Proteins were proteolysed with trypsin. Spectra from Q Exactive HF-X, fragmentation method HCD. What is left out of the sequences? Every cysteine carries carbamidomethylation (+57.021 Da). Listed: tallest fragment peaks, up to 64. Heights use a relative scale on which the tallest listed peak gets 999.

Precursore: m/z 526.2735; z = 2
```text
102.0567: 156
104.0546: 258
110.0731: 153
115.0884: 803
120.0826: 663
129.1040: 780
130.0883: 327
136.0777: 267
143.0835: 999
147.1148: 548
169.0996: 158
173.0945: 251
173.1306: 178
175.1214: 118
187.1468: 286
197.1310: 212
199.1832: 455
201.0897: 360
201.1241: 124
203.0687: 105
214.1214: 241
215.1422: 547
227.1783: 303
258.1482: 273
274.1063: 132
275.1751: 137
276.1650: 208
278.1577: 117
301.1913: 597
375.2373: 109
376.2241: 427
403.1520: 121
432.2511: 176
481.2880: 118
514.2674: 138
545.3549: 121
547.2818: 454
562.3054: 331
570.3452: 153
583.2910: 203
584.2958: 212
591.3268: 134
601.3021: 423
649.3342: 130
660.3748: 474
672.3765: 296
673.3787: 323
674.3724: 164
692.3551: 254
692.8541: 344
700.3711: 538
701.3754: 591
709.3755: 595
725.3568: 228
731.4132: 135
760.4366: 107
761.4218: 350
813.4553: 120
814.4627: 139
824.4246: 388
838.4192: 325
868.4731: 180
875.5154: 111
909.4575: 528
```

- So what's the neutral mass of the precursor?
  In daltons, 1050.532, from (m/z − 1.00728) × 2.

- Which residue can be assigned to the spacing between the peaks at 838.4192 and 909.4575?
  The gap amounts to 71.0383; the matching residue is alanine (A) at residue mass 71.0371.

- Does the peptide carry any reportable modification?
  No, none.

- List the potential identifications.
  AAAEFWTQK, 99%

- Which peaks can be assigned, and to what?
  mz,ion
102.0567,immonium E
115.0884,a2
120.0826,immonium F
129.1040,y1-H2O
130.0883,y1-NH3
143.0835,b2
147.1148,y1
214.1214,b3
258.1482,y2-NH3
275.1751,y2
376.2241,y3
562.3054,y4
692.3551,y5-NH3
709.3755,y5
838.4192,y6
909.4575,y7
Apparently also in the isolation window: RVEESVLTINGVEK/3 at m/z 524.97, with y4 432.2511, b4 514.2674, b5 601.3021, b6 700.3711, b7 813.4553